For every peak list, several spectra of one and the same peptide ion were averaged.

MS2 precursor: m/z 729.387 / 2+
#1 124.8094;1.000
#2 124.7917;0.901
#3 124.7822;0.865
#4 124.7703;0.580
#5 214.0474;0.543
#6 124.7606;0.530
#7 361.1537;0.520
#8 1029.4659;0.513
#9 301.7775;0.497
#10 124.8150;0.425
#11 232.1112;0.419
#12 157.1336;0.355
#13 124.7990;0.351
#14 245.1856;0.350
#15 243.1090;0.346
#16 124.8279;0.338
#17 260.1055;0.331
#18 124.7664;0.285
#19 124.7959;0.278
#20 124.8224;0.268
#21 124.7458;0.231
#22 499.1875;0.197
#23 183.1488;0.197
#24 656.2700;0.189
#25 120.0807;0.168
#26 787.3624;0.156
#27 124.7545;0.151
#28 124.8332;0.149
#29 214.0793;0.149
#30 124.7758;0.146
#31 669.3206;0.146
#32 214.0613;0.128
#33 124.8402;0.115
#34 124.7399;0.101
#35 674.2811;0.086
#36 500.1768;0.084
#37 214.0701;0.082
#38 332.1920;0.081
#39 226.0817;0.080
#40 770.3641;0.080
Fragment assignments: 245.1856 (y2) | 260.1055 (b2) | 361.1537 (b3) | 674.2811 (b6) | 787.3624 (b7) | 1029.4659 (b9) | 656.2700 (b6-H2O) | 232.1112 (a2) | 669.3206 (int PESINQ)
Peptide: C(+57.02)VTPESINQIALL
P(correct): 99%
Elemental formula: C63H108N16O21S | Monoisotopic mass: 1456.7596 Da | Bond coverage: 6 of 12

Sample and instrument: Sample source (organism): Escherichia coli. The technique used to fragment the peptides was HCD.